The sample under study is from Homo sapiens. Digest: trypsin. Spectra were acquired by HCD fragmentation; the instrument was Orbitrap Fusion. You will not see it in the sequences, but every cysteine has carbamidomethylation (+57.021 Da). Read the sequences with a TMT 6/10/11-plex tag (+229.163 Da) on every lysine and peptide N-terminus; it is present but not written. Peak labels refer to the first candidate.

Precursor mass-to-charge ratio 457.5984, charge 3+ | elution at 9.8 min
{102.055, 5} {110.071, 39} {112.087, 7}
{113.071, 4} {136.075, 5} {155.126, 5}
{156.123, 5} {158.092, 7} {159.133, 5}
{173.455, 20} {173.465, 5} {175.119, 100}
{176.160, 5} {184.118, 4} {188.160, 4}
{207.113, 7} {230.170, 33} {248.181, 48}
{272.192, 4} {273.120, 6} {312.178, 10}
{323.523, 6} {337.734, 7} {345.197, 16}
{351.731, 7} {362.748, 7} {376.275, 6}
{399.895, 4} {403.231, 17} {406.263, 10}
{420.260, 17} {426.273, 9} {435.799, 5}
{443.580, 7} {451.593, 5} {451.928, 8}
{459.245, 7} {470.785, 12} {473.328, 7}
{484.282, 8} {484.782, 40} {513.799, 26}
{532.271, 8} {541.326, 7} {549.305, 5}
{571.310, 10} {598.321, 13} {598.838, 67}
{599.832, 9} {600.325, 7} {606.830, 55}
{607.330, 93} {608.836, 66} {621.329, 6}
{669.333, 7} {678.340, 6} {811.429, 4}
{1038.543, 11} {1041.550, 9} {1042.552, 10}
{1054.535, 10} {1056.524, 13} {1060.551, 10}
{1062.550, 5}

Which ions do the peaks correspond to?
y_1 +R at 175.119, y_3 +ID at 403.231, y_4 +E at 532.271, y_5 +H at 669.333, y_6²⁺ +K at 513.799, b_1 +D at 345.197, b_2²⁺ +K at 351.731, b_3²⁺ +H at 420.260, b_4²⁺ +E at 484.782, b_5²⁺ +I at 541.326, b_6²⁺ +D at 598.838, y_1-NH3 at 158.092, y_2-NH3 at 273.120, parent-H2O³⁺ at 451.593, immonium E at 102.055, immonium H at 110.071, immonium R-NH3 at 112.087, tag ion at 230.170, parent-H2O³⁺ iso1 at 451.928

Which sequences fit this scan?
DKHEIDR [99%]

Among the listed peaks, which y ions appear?
y1, y3, y4, y5 and y6.

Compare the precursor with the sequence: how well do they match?
That is an error of +1.0 ppm, since the calculated m/z is 457.5979.

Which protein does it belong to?
Beta-adrenergic receptor kinase 1 (GRK2, P25098), residues 398 to 404; it is shared, with other genes numbering 1.